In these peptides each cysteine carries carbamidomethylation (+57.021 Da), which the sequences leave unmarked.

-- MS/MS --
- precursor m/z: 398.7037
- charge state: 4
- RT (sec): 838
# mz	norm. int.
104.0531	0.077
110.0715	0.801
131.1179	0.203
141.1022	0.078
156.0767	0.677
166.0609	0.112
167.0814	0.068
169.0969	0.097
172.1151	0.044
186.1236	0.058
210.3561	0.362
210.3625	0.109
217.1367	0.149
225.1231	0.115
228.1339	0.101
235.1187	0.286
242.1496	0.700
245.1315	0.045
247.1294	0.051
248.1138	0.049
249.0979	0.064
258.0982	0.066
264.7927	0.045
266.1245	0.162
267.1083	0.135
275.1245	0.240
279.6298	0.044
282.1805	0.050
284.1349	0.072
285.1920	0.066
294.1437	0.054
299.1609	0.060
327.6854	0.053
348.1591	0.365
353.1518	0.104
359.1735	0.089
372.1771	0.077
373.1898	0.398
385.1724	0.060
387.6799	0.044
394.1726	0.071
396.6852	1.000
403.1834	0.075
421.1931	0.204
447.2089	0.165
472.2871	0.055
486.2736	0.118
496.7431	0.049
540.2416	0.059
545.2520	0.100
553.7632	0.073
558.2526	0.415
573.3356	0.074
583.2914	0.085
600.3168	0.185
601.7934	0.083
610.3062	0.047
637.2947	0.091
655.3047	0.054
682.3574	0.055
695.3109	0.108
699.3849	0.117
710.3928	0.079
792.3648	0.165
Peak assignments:
y1 +H: 156.0767
y2 +Q: 284.1349
y3 +H: 421.1931
y4 +H: 558.2526
y4++: 279.6298
y5 +H: 695.3109
y5++: 348.1591
y6 +P: 792.3648
y6++: 396.6852
y6+++: 264.7927
y7++ +T: 447.2089
y8++ +V: 496.7431
y9++ +N: 553.7632
y10++ +L: 610.3062
b2 +LQ: 242.1496
b3 +M: 373.1898
b4 +L: 486.2736
b5 +N: 600.3168
b6 +V: 699.3849
y2-H2O: 266.1245
y2-NH3: 267.1083
y3-H2O: 403.1834
y4-H2O: 540.2416
y9-NH3++: 545.2520
y10-NH3++: 601.7934
b2-NH3: 225.1231
b5-NH3: 583.2914
b6-NH3: 682.3574
internal ML-CO: 217.1367
internal LN: 228.1339
internal PH: 235.1187
internal ML: 245.1315
internal HH-CO: 247.1294
internal HH: 275.1245
internal MLN: 359.1735
internal PHH: 372.1771
internal PHHHQ: 637.2947
Imm-M: 104.0531
Imm-H: 110.0715
Proposed peptide: LQMLNVTPHHHQH - near certain
Modifications: none
Molecular formula: C69H106N24O18S
Precursor mass error: +1.2 ppm
Protein match: Atrophin-1 (ATN1, P54259)
Position in protein: 1042-1054
Taxon: Homo sapiens
Measured neutral mass: 1590.786 Da
Residues whose order the peaks leave open: L1-Q2

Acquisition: Sample origin: Homo sapiens. The study maps SUMOylation sites across the human proteome with a K0-SUMO enrichment strategy and examines co-modification with phosphorylation. U2OS cells were analysed in four replicates under control conditions and, as indicated by the CI label, after inhibition of cyclin-dependent kinases. Each sample was measured unfractionated and as seven fractions. The spectra were recorded with HCD fragmentation.